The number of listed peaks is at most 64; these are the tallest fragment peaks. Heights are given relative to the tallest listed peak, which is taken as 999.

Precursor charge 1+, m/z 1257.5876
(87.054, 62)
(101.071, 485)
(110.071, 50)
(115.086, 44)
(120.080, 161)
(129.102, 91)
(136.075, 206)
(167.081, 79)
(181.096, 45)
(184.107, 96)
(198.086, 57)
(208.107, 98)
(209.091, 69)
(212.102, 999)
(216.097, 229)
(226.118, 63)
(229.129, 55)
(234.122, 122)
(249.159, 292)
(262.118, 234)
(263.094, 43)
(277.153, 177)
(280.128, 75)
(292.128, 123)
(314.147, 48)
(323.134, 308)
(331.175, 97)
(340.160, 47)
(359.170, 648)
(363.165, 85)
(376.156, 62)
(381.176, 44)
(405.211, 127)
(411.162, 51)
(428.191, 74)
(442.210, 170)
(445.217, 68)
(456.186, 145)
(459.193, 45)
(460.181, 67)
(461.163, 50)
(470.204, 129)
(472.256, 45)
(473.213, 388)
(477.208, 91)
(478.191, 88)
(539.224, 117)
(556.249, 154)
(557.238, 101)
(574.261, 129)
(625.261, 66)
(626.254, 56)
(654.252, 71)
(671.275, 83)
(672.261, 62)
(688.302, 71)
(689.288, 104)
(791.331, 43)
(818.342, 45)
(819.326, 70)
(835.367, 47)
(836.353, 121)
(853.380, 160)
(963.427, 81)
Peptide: LYQPNFNTNF
How sure: 90%
Mods: none
Formula: C59H80N14O17
Calculated monoisotopic mass: 1256.5826 Da
Matched intensity: 30%
Backbone bonds with an ion: 4 of 9
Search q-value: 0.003
Source protein: Cytoplasmic FMR1-interacting protein 1 (CYFIP1, Q7L576)
Position in protein: 37-46
Organism: Homo sapiens
Ion assignments:
m/z 87.05: immonium N
m/z 101.07: immonium Q
m/z 120.08: immonium F
m/z 136.08: immonium Y
m/z 249.16: a2
m/z 262.12: y2-H2O
m/z 277.15: b2
m/z 280.13: y2
m/z 363.17: y3-H2O
m/z 381.18: y3
m/z 405.21: b3
m/z 477.21: y4-H2O
m/z 625.26: y5-NH3
m/z 835.37: y7-H2O
m/z 836.35: y7-NH3
m/z 853.38: y7
m/z 963.43: y8-H2O

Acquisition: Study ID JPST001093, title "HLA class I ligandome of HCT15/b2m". Organism: Homo sapiens. Immunopeptidomics study profiling the HLA class I ligandome (peptides presented by HLA class I) of the colorectal cancer cell line HCT15 carrying beta-2-microglobulin (HCT15/b2m). HLA class I complexes were immunoprecipitated with the W6/32 antibody and the eluted peptides analysed by LC-MS/MS; a single run is deposited. The peptides were measured without protease digestion. The instrument in this experiment was Q Exactive.